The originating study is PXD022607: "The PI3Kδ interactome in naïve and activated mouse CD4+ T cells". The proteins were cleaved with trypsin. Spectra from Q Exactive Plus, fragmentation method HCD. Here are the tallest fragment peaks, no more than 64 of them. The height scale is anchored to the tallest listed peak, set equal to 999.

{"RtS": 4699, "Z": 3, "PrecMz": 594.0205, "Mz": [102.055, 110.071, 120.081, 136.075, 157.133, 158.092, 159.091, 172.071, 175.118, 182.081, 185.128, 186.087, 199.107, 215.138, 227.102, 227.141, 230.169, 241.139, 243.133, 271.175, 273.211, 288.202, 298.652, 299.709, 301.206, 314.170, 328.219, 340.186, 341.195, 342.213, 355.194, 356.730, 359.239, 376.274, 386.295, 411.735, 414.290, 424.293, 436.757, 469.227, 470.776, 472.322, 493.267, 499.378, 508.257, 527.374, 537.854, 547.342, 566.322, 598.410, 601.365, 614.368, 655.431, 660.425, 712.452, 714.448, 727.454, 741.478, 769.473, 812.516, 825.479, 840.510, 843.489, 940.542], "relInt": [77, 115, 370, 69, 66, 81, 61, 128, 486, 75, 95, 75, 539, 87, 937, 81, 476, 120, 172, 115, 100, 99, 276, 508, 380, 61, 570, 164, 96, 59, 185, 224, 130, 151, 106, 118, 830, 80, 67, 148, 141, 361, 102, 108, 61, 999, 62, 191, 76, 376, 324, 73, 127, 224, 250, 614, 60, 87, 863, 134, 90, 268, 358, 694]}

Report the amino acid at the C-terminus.
Arginine (R)

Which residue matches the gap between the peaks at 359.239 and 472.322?
The peaks are 113.083 apart, matching leucine or isoleucine (L/I) with residue mass 113.084.

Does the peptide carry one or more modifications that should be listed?
Yes, a TMT 6/10/11-plex tag on the N-terminus.

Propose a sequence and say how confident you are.
[TMT6plex]-ALIAGGGAPEIELALR (99%)

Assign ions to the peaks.
102.06 [immonium E] | 157.13 [int(IA-CO)] | 158.09 [y1-NH3] | 172.07 [int(GGG)] | 175.12 [y1] | 185.13 [int(IA)] | 186.09 [int(AGG)] | 199.11 [int(PE-CO)] | 215.14 [int(EI-CO)] | 227.10 [int(PE)] | 230.17 [cleaved tag] | 243.13 [int(EI)] | 271.18 [y2-NH3] | 273.21 [a1] | 288.20 [y2] | 301.21 [b1] | 314.17 [int(ELA)] | 340.19 [int(PEI)] | 342.21 [y3-NH3] | 359.24 [y3] | 386.30 [a2] | 414.29 [b2] | 469.23 [int(PEIE)] | 470.78 [y8 2+] | 472.32 [y4] | 499.38 [a3] | 527.37 [b3] | 598.41 [b4] | 601.37 [y5] | 655.43 [b5] | 712.45 [b6] | 714.45 [y6] | 741.48 [a7] | 769.47 [b7] | 812.52 [a8] | 825.48 [y7-H2O] | 840.51 [b8] | 843.49 [y7] | 940.54 [y8]

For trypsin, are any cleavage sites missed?
It has none.

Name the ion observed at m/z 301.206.
The ion b1 accounts for m/z 301.206: the first residue (A), charge 1+.

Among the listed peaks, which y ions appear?
y1, y2, y3, y4, y5, y6, y7 and y8.

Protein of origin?
T-complex protein 1 subunit delta (Cct4, P80315), residues 420 to 435.